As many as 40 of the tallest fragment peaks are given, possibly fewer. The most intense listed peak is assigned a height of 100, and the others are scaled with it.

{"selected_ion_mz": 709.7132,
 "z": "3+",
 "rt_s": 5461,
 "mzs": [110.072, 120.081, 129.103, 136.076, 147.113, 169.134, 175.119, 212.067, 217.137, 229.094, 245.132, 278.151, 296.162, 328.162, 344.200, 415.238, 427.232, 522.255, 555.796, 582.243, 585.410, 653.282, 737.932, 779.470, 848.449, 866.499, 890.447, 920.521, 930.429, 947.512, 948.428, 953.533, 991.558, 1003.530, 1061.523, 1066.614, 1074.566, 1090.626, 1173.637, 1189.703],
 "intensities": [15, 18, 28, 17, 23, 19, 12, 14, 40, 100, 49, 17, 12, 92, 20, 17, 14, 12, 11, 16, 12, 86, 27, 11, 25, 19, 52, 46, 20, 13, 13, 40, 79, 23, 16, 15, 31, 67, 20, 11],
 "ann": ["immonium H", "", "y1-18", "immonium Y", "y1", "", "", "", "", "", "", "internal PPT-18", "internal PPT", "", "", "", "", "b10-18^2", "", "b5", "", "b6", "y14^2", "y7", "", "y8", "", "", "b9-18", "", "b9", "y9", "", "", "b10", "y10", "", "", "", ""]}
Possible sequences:
- HC(cam)GNIAPPTIISSGSVLYIK [fairly confident]
Chemical formula: C95H155N25O28S; Calculated monoisotopic mass: 2126.1194 Da; Mass error: -0.8 ppm; Matched intensity: 33%; Species: Mus musculus
Probable co-eluting peptide: NNVVAGYDIALLR [z=2] - 175.119 is y1; 229.094 is b2; 328.162 is b3; 427.232 is b4; 585.410 is y5; 920.521 is y8; 991.558 is y9; 1090.626 is y10; 1189.703 is y11

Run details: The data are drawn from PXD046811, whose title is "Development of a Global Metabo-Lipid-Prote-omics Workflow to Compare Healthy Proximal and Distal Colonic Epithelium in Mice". The origin of the sample is Mus musculus. Sample conditions: genotype: wild type; health: healthy. Peptides were generated by digestion with trypsin. MS/MS on Q Exactive HF-X, fragmentation by HCD.